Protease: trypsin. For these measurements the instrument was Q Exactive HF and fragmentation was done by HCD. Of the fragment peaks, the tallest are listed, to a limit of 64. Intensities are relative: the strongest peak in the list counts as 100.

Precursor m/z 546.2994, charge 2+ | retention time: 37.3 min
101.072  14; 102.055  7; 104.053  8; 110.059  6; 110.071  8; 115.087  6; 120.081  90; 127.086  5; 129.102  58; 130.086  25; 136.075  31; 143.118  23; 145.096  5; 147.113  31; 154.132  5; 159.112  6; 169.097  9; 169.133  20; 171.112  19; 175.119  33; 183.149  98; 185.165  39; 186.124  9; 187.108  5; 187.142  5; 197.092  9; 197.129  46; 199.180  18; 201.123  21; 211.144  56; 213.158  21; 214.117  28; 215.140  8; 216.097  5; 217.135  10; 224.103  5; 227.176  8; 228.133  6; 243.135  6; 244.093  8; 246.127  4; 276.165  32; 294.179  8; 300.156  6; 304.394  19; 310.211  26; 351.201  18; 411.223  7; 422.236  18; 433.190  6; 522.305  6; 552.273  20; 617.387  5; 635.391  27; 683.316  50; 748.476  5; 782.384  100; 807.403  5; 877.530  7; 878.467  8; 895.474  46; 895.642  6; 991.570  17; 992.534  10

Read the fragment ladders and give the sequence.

Precursor neutral mass is 1090.584 Da (m/z 546.2994, charge state 2+).

Stepping through the y ions from the C-terminus, beginning from water plus a proton (19.018):
y1 175.119: +156.101 = R
y2 276.165: +101.046 = T
y4 552.273: +276.108 = a gap consistent with E + F
y5 683.316: +131.043 = M
y6 782.384: +99.068 = V
y7 895.474: +113.090 = L/I
y8 992.534: +97.060 = P
Whole peptide (MH+) minus the last y ion: 99.06 = V

b series, read from the N-terminus, starting from a proton (1.007):
b2 197.129: +196.122 = a gap consistent with P + V
b3 310.211: +113.082 = L/I

What the steps support is VPLVM<gap 276.108>TR; they leave the rest open. Leu and Ile weigh the same, so both are written L.

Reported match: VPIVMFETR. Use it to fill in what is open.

276.108: FE, 276.111 by calculation
Its calculated mass is 1090.585 Da, and the precursor gives 1090.584.

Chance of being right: 99%
Labelled peaks:
| m/z | ion |
|---|---|
| 102.055 | E immonium |
| 104.053 | M immonium |
| 120.081 | F immonium |
| 169.133 | a2 |
| 175.119 | y1 |
| 197.129 | b2 |
| 276.165 | y2 |
| 310.211 | b3 |
| 522.305 | b5-18 |
| 552.273 | y4 |
| 683.316 | y5 |
| 782.384 | y6 |
| 895.474 | y7 |
| 992.534 | y8 |